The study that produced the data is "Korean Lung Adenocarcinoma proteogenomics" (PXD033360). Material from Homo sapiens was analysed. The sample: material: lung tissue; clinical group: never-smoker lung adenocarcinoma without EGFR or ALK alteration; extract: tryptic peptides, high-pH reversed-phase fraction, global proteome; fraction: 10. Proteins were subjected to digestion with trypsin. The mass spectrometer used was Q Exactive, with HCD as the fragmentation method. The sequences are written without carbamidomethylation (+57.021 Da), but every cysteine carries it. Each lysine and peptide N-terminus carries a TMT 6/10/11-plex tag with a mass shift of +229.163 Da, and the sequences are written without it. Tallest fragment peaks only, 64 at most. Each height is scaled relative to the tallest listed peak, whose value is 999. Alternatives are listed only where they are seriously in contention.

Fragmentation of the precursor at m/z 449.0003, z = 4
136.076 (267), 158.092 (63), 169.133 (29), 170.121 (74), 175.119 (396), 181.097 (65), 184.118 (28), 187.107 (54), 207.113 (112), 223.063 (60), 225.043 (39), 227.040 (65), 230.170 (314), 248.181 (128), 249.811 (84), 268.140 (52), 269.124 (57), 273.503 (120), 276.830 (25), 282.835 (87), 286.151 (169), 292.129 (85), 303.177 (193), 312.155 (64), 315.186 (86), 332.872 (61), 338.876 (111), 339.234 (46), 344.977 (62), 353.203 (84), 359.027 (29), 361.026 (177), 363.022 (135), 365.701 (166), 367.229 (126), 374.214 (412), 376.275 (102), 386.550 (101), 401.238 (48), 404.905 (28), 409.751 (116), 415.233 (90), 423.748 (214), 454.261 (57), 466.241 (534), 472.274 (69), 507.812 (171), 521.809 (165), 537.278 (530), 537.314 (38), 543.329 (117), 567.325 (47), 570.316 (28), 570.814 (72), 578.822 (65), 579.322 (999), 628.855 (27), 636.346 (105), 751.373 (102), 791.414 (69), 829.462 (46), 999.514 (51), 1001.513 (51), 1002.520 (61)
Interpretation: HSHRVPVDVAYQR - 0.99
Molecular formula: C76[13C]4H126N25[15N]O21
Calculated monoisotopic mass: 1791.9695 Da
Precursor error: +1.4 ppm
Bonds covered: 11 of 12
Neutral mass: 1791.972 Da
Specificity: one end was not made by the enzyme
Order not fixed by the main ion series: H3-R4
Fragment ions: b8^2+ 579.32, y3 466.24, y4 537.28, b4^2+ 374.21, y1 175.12, tag ion 230.17, Imm-Y 136.08, b5^2+ 423.75, y2 303.18, y2-NH3 286.15, b4-NH3^2+ 365.70, b7^2+ 521.81, b1 367.23, y5 636.35, y6 751.37, b8^3+ 386.55, b5-NH3^2+ 415.23, b5^3+ 282.84, b6^3+ 315.19, internal YQ 292.13, b4^3+ 249.81, b8-NH3^2+ 570.81, b6^2+ 472.27, internal PVD 312.16, y1-NH3 158.09, b2 454.26, a1 339.23, b5-NH3 829.46, b1^2+ 184.12, b8-H2O^2+ 570.32, b9^2+ 628.86